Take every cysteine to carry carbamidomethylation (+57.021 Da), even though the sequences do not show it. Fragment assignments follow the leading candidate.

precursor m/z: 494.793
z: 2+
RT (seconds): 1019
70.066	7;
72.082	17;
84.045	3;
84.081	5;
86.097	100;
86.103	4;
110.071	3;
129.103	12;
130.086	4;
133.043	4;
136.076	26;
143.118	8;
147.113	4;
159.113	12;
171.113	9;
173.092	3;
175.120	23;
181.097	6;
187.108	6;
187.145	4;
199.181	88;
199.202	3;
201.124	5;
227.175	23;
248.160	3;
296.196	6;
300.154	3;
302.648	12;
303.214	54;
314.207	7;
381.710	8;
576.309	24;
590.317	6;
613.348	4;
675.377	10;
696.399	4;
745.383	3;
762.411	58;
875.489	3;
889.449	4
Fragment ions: 72.082: imm(V) | 84.081: imm(K-NH3) | 86.097: imm(L/I) | 159.113: int(SV-CO) | 175.120: y1 | 187.108: int(SV) | 199.181: a2 | 201.124: int(IS) | 227.175: b2 | 296.196: b3-H2O | 303.214: y2 | 314.207: b3 | 381.710: y7^2 | 576.309: y5 | 675.377: y6 | 745.383: y7-NH3 | 762.411: y7 | 875.489: y8
Putative IDs:
1. LISVSADKR, 99%
PTMs: none | Intensity explained: 77% | Protein's organism: Echinococcus multilocularis | Order taken from the database: S5-D7

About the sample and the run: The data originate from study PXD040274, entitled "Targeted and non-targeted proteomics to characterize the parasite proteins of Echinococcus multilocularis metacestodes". Organism of origin: Echinococcus multilocularis. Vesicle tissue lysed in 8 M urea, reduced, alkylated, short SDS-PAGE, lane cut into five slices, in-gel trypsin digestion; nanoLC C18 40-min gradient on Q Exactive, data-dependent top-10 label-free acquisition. Enzyme used for proteolysis: trypsin. Acquired with HCD fragmentation.